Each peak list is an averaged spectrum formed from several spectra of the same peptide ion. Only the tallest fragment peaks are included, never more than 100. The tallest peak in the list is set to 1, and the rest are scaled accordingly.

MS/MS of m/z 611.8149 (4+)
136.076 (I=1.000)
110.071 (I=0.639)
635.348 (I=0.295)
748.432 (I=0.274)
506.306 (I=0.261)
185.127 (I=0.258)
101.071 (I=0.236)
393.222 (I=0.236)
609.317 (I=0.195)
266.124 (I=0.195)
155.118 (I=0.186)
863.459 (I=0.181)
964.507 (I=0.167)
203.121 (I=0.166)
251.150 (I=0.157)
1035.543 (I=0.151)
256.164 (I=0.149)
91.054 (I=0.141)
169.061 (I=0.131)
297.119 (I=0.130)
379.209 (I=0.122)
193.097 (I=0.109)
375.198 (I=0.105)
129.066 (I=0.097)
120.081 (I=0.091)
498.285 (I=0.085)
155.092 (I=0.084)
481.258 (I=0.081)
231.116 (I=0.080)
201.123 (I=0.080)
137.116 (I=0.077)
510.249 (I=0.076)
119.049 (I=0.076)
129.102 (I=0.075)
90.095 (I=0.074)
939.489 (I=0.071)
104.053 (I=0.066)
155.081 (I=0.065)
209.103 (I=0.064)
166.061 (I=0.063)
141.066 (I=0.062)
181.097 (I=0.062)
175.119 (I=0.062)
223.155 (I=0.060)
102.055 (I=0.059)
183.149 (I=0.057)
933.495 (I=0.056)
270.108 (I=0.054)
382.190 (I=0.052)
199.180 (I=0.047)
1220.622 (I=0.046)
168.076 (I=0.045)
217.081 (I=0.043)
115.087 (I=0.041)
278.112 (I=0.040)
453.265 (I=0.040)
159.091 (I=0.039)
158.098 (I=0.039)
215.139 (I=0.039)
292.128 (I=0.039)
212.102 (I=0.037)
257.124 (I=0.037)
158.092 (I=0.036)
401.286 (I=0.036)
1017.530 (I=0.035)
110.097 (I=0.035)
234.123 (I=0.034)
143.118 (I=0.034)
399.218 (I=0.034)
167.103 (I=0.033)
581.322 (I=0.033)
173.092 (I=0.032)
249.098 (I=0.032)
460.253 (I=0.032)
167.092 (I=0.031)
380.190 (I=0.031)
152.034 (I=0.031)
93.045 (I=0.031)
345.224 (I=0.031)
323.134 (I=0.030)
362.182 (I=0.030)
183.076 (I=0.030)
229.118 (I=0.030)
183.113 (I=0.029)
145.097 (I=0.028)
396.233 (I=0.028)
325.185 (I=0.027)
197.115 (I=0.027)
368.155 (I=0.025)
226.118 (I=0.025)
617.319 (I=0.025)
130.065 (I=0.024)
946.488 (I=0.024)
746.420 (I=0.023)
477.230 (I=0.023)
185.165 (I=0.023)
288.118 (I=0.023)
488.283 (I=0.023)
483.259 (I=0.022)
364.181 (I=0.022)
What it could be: {"VMIHQPLGGYQGQATDIEIHAR[Label:13C(6)15N(4)]": "99%"}
Formula: C100[13C]6H168N28[15N]4O32S
Source protein: ATP-dependent Clp protease proteolytic subunit (clpP, P0A6G7)
Taxon: Escherichia coli
Peaks accounted for: 101.07 -> Q immonium | 102.06 -> E immonium | 104.05 -> M immonium | 110.07 -> H immonium | 136.08 -> Y immonium | 145.10 -> int. AT-CO | 155.08 -> int. AT-H2O | 173.09 -> int. AT | 185.13 -> y(1) | 197.12 -> y(3)^2+ | 201.12 -> int. DI-CO | 203.12 -> a(2) | 209.10 -> int. HA | 217.08 -> int. TD | 223.16 -> int. IH-CO | 226.12 -> int. QP | 229.12 -> int. DI | 231.12 -> b(2) | 251.15 -> int. IH | 256.16 -> y(2) | 257.12 -> int. GQA | 266.12 -> int. HQ | 270.11 -> int. ATD-H2O | 278.11 -> int. GGY | 288.12 -> int. ATD | 292.13 -> int. YQ | 325.19 -> int. PLGG | 362.18 -> int. EIH-H2O | 379.21 -> int. IHQ | 380.19 -> int. EIH | 382.19 -> int. MIH | 393.22 -> y(3) | 453.27 -> a(4) | 481.26 -> b(4) | 506.31 -> y(4) | 510.25 -> int. MIHQ | 581.32 -> a(5) | 609.32 -> b(5) | 635.35 -> y(5) | 748.43 -> y(6) | 863.46 -> y(7) | 933.50 -> b(9) | 946.49 -> y(8)-H2O | 964.51 -> y(8) | 1017.53 -> y(9)-H2O | 1035.54 -> y(9) | 1220.62 -> y(11)

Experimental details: organism=Escherichia coli. Fragmentation | HCD.